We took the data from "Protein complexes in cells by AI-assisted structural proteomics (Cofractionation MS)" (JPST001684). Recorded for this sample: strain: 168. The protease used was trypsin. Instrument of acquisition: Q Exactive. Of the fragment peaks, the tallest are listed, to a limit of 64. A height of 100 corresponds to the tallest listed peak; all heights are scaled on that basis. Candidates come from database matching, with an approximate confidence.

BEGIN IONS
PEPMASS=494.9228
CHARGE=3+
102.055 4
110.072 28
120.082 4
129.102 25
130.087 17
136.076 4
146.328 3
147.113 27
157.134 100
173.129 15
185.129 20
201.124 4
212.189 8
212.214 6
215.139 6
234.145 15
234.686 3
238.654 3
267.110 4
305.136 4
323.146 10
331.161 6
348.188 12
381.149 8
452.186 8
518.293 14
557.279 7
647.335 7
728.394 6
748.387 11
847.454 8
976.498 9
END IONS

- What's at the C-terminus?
  Lysine, symbol K.

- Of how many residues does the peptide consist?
  Its length is 14 residues.

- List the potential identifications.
  * AIANHEVTEGINSK - 0.99

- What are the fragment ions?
  147.113: y1, 234.145: y2, 348.188: y3, 518.293: y5, 647.335: y6, 748.387: y7, 847.454: y8, 976.498: y9, 557.279: y10++, 185.129: b2, 129.102: y1-H2O, 130.087: y1-NH3, 331.161: y3-NH3, 157.134: a2, 173.129: VT-CO internal, 201.124: VT internal, 267.110: HE internal, 323.146: ANH internal, 102.055: imm. E, 110.072: imm. H

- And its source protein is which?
  Uncharacterized HTH-type transcriptional regulator YvdT (yvdT, O07001), residues 136 to 149.